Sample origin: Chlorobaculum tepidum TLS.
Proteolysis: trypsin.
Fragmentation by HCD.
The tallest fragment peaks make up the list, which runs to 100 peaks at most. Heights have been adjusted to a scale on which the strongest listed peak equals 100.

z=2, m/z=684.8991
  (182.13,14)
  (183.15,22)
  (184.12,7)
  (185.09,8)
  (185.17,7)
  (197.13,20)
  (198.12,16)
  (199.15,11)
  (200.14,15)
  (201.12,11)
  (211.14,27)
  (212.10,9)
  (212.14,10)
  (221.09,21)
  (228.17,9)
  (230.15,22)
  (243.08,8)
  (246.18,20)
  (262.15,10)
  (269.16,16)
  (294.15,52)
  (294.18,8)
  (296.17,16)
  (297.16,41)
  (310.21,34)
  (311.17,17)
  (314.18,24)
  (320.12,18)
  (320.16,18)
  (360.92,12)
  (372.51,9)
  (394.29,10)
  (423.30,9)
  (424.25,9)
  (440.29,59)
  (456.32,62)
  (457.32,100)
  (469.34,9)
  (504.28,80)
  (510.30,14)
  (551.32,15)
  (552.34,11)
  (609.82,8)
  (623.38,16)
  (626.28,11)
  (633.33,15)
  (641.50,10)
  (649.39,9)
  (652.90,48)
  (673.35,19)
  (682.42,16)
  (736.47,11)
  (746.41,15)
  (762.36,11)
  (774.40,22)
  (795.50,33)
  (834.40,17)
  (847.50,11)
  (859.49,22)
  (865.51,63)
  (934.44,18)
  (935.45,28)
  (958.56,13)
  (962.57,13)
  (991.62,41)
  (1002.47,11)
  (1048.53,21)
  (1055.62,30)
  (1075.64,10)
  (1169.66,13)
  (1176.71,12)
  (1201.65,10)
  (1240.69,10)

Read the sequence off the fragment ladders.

The precursor appears at m/z 684.8991 with charge 2+; its neutral mass is 1367.784 Da.

Stepping through the y ions from the C-terminus, beginning from water plus a proton (19.018):
y2 294.15: +275.13 = tentatively F + Q, or K + M(+15.99), order unknown
y4 504.28: +210.13 = tentatively L/I + P, order unknown
y5 633.33: +129.05 = E
y6 746.41: +113.08 = L/I
y7 859.49: +113.08 = L/I
y8 958.56: +99.07 = V
y9 1055.62: +97.06 = P
y10 1169.66: +114.04 = N
y11 1240.69: +71.03 = A
Subtracting the last y ion from MH+: 128.10 = K

b series from the N-terminal end, starting value H+ (1.007):
b2 200.14: +199.13 = tentatively A + K, order unknown
b3 314.18: +114.04 = N
b5 510.30: +196.12 = tentatively P + V, order unknown
b7 736.47: +226.17 = maybe L/I + L/I
b8 865.51: +129.04 = E
b9 962.57: +97.06 = P
b10 1075.64: +113.07 = L/I
From the last b ion up to MH+ less water: 275.14 = tentatively F + Q, or K + M(+15.99), order unknown

Together the steps give KANPVLLEPL[275.13 Da], with each open stretch written as its mass. I and L are not distinguished.

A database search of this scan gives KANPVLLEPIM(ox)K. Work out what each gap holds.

M(ox)K accounts for the 275.13 gap (calc. 275.130).
Peptide mass: 1367.785 Da (calculated).

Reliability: very strong, 99%
Peak annotations:
y(2) 294.15
y(4) 504.28
y(5) 633.33
y(6) 746.41
y(7) 859.49
y(8) 958.56
y(9) 1055.62
y(10) 1169.66
y(11) 1240.69
b(2) 200.14
b(3) 314.18
b(5) 510.30
b(7) 736.47
b(8) 865.51
b(9) 962.57
b(10) 1075.64
y(2)-CH4SO 230.15
y(4)-CH4SO 440.29
y(6)-CH4SO 682.42
y(7)-CH4SO 795.50
y(9)-CH4SO 991.62
b(2)-H2O 182.13
b(3)-H2O 296.17
b(3)-NH3 297.16
b(8)-H2O 847.50
b(8)-H2O++ 424.25
precursor-CH4SO++ 652.90
internal-PVL 310.21
internal-NPV 311.17
internal-PVLL 423.30
internal-PVLLE 552.34
internal-PVLLEP 649.39